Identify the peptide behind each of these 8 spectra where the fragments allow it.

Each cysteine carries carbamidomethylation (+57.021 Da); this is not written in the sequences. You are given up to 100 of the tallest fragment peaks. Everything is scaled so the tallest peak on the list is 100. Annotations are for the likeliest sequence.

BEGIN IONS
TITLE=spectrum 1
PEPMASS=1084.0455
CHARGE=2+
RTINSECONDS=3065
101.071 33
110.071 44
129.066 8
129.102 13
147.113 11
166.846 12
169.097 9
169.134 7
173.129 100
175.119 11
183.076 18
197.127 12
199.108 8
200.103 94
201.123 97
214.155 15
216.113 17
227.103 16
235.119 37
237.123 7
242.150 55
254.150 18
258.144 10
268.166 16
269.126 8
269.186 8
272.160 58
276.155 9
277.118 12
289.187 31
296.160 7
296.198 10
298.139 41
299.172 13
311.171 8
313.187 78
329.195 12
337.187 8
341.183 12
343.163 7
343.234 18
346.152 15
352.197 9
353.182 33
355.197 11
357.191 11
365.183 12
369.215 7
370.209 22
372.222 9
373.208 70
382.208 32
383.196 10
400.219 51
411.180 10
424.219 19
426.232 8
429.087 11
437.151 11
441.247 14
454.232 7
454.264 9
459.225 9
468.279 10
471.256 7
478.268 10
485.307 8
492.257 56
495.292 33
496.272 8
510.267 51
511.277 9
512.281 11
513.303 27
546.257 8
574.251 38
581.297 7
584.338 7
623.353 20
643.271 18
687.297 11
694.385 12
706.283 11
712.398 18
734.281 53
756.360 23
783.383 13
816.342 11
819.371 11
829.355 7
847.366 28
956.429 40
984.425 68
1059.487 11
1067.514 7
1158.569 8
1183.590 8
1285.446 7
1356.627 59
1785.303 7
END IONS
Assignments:
y1 +K	147.113
y2 +E	276.155
y3 +P	373.208
y4 +H	510.267
y5 +I	623.353
y6 +C	783.383
y8 +FE	1059.487
y11 +PAE	1356.627
b2 +SL	201.123
b3 +A	272.160
b4 +Q	400.219
b5 +L	513.303
b7 +QA	712.398
y1-H2O	129.102
y2-H2O	258.144
y3-H2O	355.197
y4-H2O	492.257
b3-H2O	254.150
b4-H2O	382.208
b4-NH3	383.196
b5-H2O	495.292
b5-NH3	496.272
b7-H2O	694.385
a2	173.129
a4	372.222
a5	485.307
internal-AVP	268.166
internal-PAE	298.139
internal-QAV	299.172
internal-LAQ	313.187
internal-QLQ	370.209
internal-CIH	411.180
internal-FEC	437.151
internal-AQLQ	441.247
internal-PAEFE	574.251
internal-PAEFEC	734.281
immonium Q	101.071
immonium H	110.071
Possible identities: {"SLAQLQAVPAEFECIHPEK": 0.99}
Modifications: only the fixed ones
Bonds covered: 13 of 18
Observed mass: 2166.076 Da

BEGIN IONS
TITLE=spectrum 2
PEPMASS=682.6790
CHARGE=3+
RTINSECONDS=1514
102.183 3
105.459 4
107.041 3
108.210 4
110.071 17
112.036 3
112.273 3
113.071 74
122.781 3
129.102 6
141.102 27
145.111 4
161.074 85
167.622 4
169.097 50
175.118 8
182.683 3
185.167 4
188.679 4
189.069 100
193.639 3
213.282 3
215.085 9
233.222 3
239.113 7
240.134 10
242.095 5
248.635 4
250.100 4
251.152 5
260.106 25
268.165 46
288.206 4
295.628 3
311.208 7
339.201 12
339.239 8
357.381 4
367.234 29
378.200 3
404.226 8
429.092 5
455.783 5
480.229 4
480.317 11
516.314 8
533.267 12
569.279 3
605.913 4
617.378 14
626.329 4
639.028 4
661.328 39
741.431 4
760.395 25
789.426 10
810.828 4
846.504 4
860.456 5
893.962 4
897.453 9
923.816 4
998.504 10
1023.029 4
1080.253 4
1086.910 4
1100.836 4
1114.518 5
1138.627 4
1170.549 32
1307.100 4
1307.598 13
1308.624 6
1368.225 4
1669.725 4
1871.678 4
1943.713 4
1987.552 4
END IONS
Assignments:
y1 +R	175.118
y3 +QT	404.226
y4 +E	533.267
y5 +Q	661.328
y6 +V	760.395
y7 +H	897.453
y8 +T	998.504
y10 +GD	1170.549
y11 +H	1307.598
y16 2+	893.962
b2 +GM	189.069
b3 +A	260.106
b7	626.329
b3-H2O	242.095
a2	161.074
internal-AP-CO	141.102
internal-AP	169.097
internal-TH	239.113
internal-APA	240.134
internal-LH	251.152
internal-PAV	268.165
internal-APAV	339.201
internal-PAVV	367.234
internal-PAVVL	480.317
internal-PAVVLH	617.378
immonium H	110.071
Possible identities: {"GMAPAVVLHGDTHVQEQTR": 0.99}
Modifications: none
Bonds covered: 12 of 18
Observed mass: 2045.015 Da

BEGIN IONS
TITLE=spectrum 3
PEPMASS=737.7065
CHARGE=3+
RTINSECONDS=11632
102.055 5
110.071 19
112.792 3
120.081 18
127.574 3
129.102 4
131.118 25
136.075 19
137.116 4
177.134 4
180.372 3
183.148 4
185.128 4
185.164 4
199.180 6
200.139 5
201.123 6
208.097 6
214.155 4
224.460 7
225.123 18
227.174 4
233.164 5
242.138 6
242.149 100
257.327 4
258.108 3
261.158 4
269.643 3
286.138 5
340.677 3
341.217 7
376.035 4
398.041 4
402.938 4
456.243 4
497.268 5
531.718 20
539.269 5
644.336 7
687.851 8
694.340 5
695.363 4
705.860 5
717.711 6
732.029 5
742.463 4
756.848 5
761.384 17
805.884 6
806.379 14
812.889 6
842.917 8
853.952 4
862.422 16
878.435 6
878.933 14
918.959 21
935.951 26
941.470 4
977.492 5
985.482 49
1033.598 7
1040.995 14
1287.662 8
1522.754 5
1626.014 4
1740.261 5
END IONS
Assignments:
y4	497.268
y9 2+	539.269
y11 +PI	1287.662
y11 2+	644.336
y12 2+ +S	687.851
y13 2+ +F	761.384
y14 2+ +Y	842.917
y15 2+ +A	878.435
y16 2+ +D	935.951
y17 2+ +V	985.482
b2 +IQ	242.149
b3 +V	341.217
b4 +D	456.243
y18-NH3 2+	1040.995
b2-NH3	225.123
a2	214.155
p-NH3 3+	732.029
internal-LL-CO	199.180
internal-LL	227.174
internal-VDA	286.138
immonium H	110.071
immonium F	120.081
immonium Y	136.075
Possible identities: {"IQVDAYFSPIHSQLDHLLD": 0.99}
Modifications: none
Bonds covered: 9 of 18
Observed mass: 2210.098 Da

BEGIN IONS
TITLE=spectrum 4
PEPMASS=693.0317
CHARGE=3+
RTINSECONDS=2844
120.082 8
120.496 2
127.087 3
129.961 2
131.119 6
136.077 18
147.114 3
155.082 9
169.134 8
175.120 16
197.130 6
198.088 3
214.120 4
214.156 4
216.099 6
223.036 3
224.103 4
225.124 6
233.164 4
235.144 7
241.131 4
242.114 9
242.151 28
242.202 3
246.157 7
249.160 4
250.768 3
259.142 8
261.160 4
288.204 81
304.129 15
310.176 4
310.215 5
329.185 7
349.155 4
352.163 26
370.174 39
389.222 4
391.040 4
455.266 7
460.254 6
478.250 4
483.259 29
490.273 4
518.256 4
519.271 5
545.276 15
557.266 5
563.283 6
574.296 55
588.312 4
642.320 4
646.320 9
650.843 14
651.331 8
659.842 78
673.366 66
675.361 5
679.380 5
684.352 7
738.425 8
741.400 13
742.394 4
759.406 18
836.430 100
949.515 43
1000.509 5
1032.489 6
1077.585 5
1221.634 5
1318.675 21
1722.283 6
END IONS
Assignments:
y1 +R	175.120
y2 +L	288.204
y4 +GD	460.254
y5 +N	574.296
y6 +V	673.366
y7 +Y	836.430
y8 +L	949.515
y9 +Q	1077.585
y11 +GS	1221.634
y12 +P	1318.675
y12 2+	659.842
b2 +LQ	242.151
b3 +S	329.185
b5 +SF	563.283
b7 +PV	759.406
b10 +PGS	1000.509
y5-NH3	557.266
y12-H2O 2+	650.843
y12-NH3 2+	651.331
b2-NH3	225.124
b5-H2O	545.276
b6-H2O	642.320
b7-H2O	741.400
a2	214.156
internal-PG-CO	127.087
internal-PG	155.082
internal-PV-CO	169.134
internal-PV	197.130
internal-QS-H2O	198.088
internal-VN	214.120
internal-QS	216.099
internal-PGS-H2O	224.103
internal-PGS	242.114
internal-PGSQ	370.174
internal-PGSQL	483.259
internal-PGSQLY	646.320
immonium F	120.082
immonium Y	136.077
Possible identities: {"LQSSFPVPGSQLYVNGDLR": 0.99}
Modifications: none
Bonds covered: 13 of 18
Observed mass: 2076.073 Da

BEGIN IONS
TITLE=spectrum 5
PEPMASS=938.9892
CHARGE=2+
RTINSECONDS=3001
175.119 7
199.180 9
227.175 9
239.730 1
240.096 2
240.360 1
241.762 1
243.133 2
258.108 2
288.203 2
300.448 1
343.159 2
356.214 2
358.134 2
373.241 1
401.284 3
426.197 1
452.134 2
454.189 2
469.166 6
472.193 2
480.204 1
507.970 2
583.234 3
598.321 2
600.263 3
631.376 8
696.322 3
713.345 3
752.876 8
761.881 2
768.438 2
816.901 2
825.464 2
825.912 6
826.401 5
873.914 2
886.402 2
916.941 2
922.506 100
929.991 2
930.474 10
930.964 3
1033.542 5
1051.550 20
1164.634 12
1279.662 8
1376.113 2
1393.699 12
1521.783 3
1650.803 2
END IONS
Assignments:
y1 +R	175.119
y2 +L	288.203
y3 +L	401.284
y5 +TE	631.376
y6 +H	768.438
y7 +G	825.464
y8 +P	922.506
y9 +E	1051.550
y10 +L	1164.634
y11 +D	1279.662
y12 +N	1393.699
y13 +Q	1521.783
y14 +E	1650.803
y14 2+	825.912
b2 +LL	227.175
b3 +E	356.214
b5 +QN	598.321
b6 +D	713.345
y9-H2O	1033.542
y13-NH3 2+	752.876
y14-H2O 2+	816.901
b6-NH3	696.322
a2	199.180
p-H2O 2+	929.991
p-NH3 2+	930.474
internal-EQ-H2O	240.096
internal-LE	243.133
internal-EQ	258.108
internal-NDL	343.159
internal-QND	358.134
Possible identities: {"LLEQNDLEPGHTELLR": 0.99}
Modifications: none
Bonds covered: 13 of 15
Observed mass: 1875.964 Da

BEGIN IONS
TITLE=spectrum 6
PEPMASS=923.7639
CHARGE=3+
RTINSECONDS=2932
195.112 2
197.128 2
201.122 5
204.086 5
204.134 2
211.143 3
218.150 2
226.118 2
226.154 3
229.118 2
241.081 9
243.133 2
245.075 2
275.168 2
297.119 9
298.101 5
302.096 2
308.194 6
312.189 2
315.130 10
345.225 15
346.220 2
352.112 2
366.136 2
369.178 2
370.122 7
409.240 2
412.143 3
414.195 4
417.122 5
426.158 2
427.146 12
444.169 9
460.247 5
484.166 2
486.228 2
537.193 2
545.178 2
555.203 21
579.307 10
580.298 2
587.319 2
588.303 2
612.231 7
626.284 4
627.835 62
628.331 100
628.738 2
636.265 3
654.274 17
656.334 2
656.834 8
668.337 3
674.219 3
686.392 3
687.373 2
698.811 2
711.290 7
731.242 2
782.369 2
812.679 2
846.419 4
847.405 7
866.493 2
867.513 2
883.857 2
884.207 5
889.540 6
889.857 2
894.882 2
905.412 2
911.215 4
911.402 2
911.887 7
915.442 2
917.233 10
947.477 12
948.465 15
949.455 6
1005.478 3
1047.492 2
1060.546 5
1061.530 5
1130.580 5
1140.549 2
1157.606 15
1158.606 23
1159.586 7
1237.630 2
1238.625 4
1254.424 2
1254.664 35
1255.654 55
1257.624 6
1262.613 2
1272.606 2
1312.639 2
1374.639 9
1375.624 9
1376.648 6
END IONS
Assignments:
y3 +GLR	345.225
y5 +QN	587.319
y6 +V	686.392
y7 +C	846.419
y8 +T	947.477
y9 +I	1060.546
y10 +P	1157.606
y10 2+	579.307
y11 +P	1254.664
y11 2+	627.835
b3 +GQE	315.130
b4 +E	444.169
y11-NH3	1237.630
y19-H2O 2+	1061.530
b3-H2O	297.119
b3-NH3	298.101
b4-H2O	426.158
b4-NH3	427.146
b5-NH3	484.166
b6-NH3	612.231
b7-NH3	711.290
internal-IPP	308.194
internal-PIT	312.189
internal-PPIT	409.240
internal-EGQV	414.195
internal-PPITCV	668.337
y10 isotope	1158.606
y11-NH3 isotope	1238.625
Possible identities: {"GQEEGQVEGQDEDIPPITCVQNGLR picked at isotope +1": 0.80, "GQEEGQVEGQDEDIPPITCVQN[+0.9840]GLR": 0.05}
Observed mass: 2768.270 Da (M+1 peak)

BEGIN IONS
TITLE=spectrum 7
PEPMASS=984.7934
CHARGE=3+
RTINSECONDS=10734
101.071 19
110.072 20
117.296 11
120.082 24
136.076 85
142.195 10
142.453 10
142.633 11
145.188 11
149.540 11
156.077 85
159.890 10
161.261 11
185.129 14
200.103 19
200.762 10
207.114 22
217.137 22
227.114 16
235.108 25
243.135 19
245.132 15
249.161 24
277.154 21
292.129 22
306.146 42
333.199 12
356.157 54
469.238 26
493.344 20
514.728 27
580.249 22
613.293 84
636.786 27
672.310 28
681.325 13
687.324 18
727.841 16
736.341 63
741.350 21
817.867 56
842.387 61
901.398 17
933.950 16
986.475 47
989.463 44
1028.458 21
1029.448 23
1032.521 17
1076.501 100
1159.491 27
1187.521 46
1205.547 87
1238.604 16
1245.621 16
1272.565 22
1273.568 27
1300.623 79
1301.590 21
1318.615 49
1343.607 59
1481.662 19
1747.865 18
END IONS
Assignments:
y1 +H	156.077
y2 +A	227.114
y3 +E	356.157
y4 +I	469.238
y6 +GS	613.293
y7 +Q	741.350
y8 +T	842.387
y9 +F	989.463
y10 +S	1076.501
y11 +E	1205.547
y12 +I	1318.615
y13 +Y	1481.662
b2 +AY	235.108
b3 +A	306.146
b10	1028.458
b10 2+	514.728
b11 +M	1159.491
b11 2+	580.249
b12 +L	1272.565
b12 2+	636.786
b13 +A	1343.607
b13 2+	672.310
b14 2+ +Q	736.341
b15 2+ +Y	817.867
y11-H2O	1187.521
y12-H2O	1300.623
y12-NH3	1301.590
b14-NH3 2+	727.841
a2	207.114
internal-LA	185.129
internal-AQ	200.103
internal-ML-CO	217.137
internal-IE	243.135
internal-ML	245.132
internal-YI-CO	249.161
internal-YI	277.154
internal-QY	292.129
immonium Q	101.071
immonium H	110.072
immonium F	120.082
immonium Y	136.076
b12 isotope	1273.568
Possible identities: {"AYAANSHQGQMLAQYIESFTQGSIEAH": 0.99}
Modifications: none
Bonds covered: 18 of 26
Observed mass: 2951.358 Da

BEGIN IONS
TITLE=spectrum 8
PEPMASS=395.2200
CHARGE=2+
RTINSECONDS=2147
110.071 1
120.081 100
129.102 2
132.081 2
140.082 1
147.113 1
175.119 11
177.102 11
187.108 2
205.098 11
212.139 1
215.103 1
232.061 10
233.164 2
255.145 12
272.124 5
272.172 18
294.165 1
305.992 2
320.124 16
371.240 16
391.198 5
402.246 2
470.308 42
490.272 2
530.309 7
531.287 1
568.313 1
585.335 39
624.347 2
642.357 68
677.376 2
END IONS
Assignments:
y1 +R	175.119
y2 +P	272.172
y3 +V	371.240
y4 +V	470.308
y5 +D	585.335
y6 +G	642.357
b2 +FG	205.098
b3 +D	320.124
y2-NH3	255.145
y5-NH3	568.313
y6-H2O	624.347
a2	177.102
internal-DV-CO	187.108
internal-DV	215.103
internal-GDV	272.124
immonium F	120.081
Possible identities: {"FGDVVPR": 0.90}
Modifications: none
Bonds covered: 6 of 6
Observed mass: 788.425 Da

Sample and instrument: The sample analysed here came from Homo sapiens. Fragmentation method: HCD.